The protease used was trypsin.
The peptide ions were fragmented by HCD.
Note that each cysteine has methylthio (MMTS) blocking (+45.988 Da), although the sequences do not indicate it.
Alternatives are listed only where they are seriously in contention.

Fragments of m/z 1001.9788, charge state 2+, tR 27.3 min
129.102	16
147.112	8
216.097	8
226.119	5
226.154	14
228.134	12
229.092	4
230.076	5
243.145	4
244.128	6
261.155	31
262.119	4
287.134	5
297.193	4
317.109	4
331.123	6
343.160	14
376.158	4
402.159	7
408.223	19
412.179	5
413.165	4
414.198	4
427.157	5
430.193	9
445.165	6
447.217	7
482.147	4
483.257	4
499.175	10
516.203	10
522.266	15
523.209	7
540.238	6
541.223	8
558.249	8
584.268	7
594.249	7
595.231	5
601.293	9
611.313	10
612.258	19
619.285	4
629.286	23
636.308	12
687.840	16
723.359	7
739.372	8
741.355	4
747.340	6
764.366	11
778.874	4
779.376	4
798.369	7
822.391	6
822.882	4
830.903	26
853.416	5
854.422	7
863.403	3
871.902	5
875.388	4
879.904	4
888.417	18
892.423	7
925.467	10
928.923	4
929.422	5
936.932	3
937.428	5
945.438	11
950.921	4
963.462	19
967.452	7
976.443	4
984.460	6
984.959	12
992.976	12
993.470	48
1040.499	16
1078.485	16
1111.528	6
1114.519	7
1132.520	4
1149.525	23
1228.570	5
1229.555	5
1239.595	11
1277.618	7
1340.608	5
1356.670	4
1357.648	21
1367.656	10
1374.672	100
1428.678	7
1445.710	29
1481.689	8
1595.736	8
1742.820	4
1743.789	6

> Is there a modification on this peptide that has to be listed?
No, none to report.

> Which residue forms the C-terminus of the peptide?
That is lysine (K).

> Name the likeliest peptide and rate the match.
LNDSQAPKADAQQNNFNK (confidence 99%)

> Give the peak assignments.
y1 at 147.112; y2 at 261.155; y3 at 408.223; y4 at 522.266; y5 at 636.308; y6 at 764.366; y7 at 892.423; y8 at 963.462; y9 at 1078.485; y10 at 1149.525; y11 at 1277.618; y12 at 1374.672; y12^2+ at 687.840; y13 at 1445.710; y13^2+ at 723.359; y15^2+ at 830.903; y16^2+ at 888.417; y17^2+ at 945.438; b2 at 228.134; b3 at 343.160; b4 at 430.193; b5 at 558.249; b6 at 629.286; b9 at 925.467; b10 at 1040.499; b11 at 1111.528; b12 at 1239.595; b13 at 1367.656; b14 at 1481.689; b14^2+ at 741.355; b15 at 1595.736; b15^2+ at 798.369; b16^2+ at 871.902; b17^2+ at 928.923; y1-H2O at 129.102; y2-H2O at 243.145; y2-NH3 at 244.128; y5-NH3 at 619.285; y6-NH3 at 747.340; y12-H2O at 1356.670; y12-NH3 at 1357.648; y13-NH3 at 1428.678; y14-NH3^2+ at 778.874; y15-NH3^2+ at 822.391; y16-NH3^2+ at 879.904; y17-NH3^2+ at 936.932; b4-H2O at 412.179; b4-NH3 at 413.165; b5-H2O at 540.238; b5-NH3 at 541.223; b6-NH3 at 612.258; a6 at 601.293; precursor-H2O^2+ at 992.976; precursor-NH3^2+ at 993.470; internal SQ at 216.097; internal PK at 226.154; internal NN at 229.092; internal ND at 230.076; internal NF at 262.119; internal SQA at 287.134; internal APK at 297.193; internal NDS at 317.109; internal DSQ at 331.123; internal NNF at 376.158; internal DSQA at 402.159; internal NDSQ at 445.165; internal PKADA at 483.257; internal PKADAQ at 611.313; y14-NH3^2+ M+1 at 779.376; b17^2+ M+1 at 929.422; y17-NH3^2+ M+1 at 937.428

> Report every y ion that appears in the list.
y1, y2, y3, y4, y5, y6, y7, y8, y9, y10, y11, y12, y13, y15, y16 and y17.

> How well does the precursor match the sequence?
The calculated m/z equals 1001.9825; accordingly, the error equals -3.7 ppm.

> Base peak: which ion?
The m/z 1374.672 peak is y12, meaning the last 12 residues (PKADAQQNNFNK), charge 1+.